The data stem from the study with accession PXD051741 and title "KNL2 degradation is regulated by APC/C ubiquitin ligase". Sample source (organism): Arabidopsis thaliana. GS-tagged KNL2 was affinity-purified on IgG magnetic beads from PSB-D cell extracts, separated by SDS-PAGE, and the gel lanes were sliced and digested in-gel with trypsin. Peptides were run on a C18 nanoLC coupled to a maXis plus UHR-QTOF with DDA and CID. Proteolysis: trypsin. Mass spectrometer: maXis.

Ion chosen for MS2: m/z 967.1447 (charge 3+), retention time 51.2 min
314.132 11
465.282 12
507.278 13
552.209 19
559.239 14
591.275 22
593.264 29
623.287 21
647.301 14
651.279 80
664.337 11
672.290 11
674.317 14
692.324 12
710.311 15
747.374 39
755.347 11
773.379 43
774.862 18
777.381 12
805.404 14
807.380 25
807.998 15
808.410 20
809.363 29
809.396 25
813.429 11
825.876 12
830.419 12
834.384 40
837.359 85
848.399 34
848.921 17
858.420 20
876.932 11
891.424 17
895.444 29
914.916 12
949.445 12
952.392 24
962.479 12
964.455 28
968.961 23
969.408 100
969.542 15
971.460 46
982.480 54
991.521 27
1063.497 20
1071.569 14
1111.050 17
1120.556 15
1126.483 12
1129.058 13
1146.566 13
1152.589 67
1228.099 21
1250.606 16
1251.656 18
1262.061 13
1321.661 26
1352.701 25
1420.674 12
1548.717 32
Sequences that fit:
#1 TETIYAGGQETHGVLSSPSELVWAPNR - 60%
Interpreted peaks:
ion	m/z
y23++	1228.10
y21++	1111.05
y9+	1071.57
y22++	1146.57
b22++	1129.06
b19-H2O++	949.45
b3-H2O+	314.13